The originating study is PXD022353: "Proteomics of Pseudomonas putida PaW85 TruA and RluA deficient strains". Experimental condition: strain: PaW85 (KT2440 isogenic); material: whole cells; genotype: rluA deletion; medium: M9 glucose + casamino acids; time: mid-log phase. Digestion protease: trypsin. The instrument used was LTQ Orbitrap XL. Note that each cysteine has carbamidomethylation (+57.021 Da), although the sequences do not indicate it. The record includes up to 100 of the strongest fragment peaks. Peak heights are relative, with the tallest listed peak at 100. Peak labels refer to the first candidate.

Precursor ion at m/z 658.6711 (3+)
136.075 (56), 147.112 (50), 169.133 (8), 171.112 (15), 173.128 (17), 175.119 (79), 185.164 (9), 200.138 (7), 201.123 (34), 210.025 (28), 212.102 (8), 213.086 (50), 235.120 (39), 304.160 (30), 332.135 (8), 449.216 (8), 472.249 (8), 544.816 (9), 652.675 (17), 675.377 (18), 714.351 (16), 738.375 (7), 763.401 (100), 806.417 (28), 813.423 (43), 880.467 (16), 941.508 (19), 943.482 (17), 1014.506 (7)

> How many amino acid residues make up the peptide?
Residues: 17.

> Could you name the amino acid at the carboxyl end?
Lysine, i.e. K.

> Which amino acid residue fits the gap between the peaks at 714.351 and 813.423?
For a gap of 99.072, the match is valine (V), with residue mass 99.068.

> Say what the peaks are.
  147.11 y1
  171.11 internal AV
  213.09 internal PD
  235.12 b2
  332.14 b3-H2O
  449.22 b4
  472.25 y7^2+
  652.68 p-H2O^3+
  675.38 y5
  714.35 b7
  763.40 y13^2+
  806.42 y6
  813.42 b8
  943.48 y7
  1014.51 y8

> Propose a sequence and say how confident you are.
#1 HPDVPPAVFAHMWQTLK 99%

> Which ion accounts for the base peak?
That's y13^2+ at m/z 763.401, in other words the last 13 residues (PPAVFAHMWQTLK), charge 2+.

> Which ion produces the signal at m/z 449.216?
You are looking at b4 at m/z 449.216, which corresponds to the first 4 residues (HPDV), charge 1+.

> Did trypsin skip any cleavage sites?
Count: 0.